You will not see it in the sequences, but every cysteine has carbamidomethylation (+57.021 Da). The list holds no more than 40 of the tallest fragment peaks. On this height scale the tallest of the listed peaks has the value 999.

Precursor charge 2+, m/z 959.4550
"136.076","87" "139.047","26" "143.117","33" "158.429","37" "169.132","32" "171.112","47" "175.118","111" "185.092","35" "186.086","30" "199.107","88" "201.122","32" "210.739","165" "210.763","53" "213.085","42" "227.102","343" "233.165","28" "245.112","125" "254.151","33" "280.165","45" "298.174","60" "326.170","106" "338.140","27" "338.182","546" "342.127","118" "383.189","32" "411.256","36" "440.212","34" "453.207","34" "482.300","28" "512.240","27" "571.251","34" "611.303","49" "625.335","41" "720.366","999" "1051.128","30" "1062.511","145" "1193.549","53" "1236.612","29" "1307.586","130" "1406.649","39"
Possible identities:
- GLDPEVNMGGIDPGIDYR [high]
PTMs: none; Explained intensity: 79%; Bonds covered: 10 of 17; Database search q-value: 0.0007; Precursor neutral mass: 1916.895 Da
Peak labels: y1 175.118, y2 338.182, y3 453.207, y6 720.366, y10 1062.511, y11 1193.549, y12 1307.586, y13 1406.649, b2 171.112, b4 383.189, b5 512.240, b6 611.303, a2 143.117, int. DP-CO 185.092, int. PE-CO 199.107, int. DP 213.085, int. PE 227.102, int. LDP 326.170, int. DPE 342.127, int. PEVN 440.212, int. PEVNM 571.251, immonium Y 136.076

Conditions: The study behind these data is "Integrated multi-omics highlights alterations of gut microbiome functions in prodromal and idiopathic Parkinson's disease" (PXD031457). Multi-omics study (metagenomics, metatranscriptomics, metabolomics and metaproteomics) of fecal microbiomes from people with Parkinson's disease, people with idiopathic REM sleep behaviour disorder (a prodrome of Parkinson's disease) and healthy controls. These runs are label-free metaproteomics of stool samples, aimed at functional differences of the gut microbiome between the groups. Sample conditions: organism: human gut metagenome; material: feces. The peptides result from digestion with trypsin. Acquired on Q Exactive HF.